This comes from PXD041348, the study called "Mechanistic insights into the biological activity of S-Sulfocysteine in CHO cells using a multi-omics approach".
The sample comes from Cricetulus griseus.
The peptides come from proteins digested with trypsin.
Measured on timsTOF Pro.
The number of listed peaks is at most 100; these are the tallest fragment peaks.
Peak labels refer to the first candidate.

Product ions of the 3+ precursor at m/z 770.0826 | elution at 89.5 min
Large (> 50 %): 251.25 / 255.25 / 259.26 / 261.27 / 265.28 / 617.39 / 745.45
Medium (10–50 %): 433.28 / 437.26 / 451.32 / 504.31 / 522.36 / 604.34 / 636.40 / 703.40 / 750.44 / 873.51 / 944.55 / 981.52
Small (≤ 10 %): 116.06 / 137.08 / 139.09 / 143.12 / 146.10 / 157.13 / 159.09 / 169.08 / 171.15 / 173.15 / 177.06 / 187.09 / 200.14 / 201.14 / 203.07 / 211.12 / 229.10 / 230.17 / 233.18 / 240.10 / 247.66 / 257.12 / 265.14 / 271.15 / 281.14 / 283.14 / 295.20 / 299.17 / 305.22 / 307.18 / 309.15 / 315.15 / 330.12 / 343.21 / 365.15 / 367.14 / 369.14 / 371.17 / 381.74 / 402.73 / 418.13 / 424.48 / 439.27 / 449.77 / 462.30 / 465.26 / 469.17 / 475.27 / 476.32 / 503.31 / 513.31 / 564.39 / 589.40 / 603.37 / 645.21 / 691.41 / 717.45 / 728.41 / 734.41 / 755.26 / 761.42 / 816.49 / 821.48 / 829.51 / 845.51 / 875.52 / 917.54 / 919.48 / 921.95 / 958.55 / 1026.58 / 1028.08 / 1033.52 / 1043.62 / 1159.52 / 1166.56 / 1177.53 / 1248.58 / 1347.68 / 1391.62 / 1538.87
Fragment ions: internal-QAV (299.17); internal-ANNA (371.17); y5-NH3 2+ (402.73); b1 (433.28); y1 (451.32); a2 (476.32); b2 (504.31); y2 (522.36); a3 (589.40); b3 (617.39); y3 (636.40); a4 (717.45); b4 (745.45); y4 (750.44); y5 (821.48); a5 (845.51); b5 (873.51); y6-NH3 (919.48); b6 (944.55); b7-NH3 (1026.58); y7-H2O (1033.52); b7 (1043.62); y8 (1166.56); y10-NH3 (1347.68)
Call: (tmtpro)-QALQQAVVDDDANNAK(tmtpro), probability 99%
PTMs: a TMTpro tag on the N-terminus and a TMTpro tag on K16; Molecular formula: C85[13C]14H164N24[15N]4O34; Monoisotopic mass: 2307.2316 Da; Mass error: -2.4 ppm; Share of listed intensity explained: 33%; Backbone bonds with an ion: 13 of 15; From protein: Tetraspanin (Cd81, G3HXZ3); Residues: 129-144; Measured neutral mass: 2307.226 Da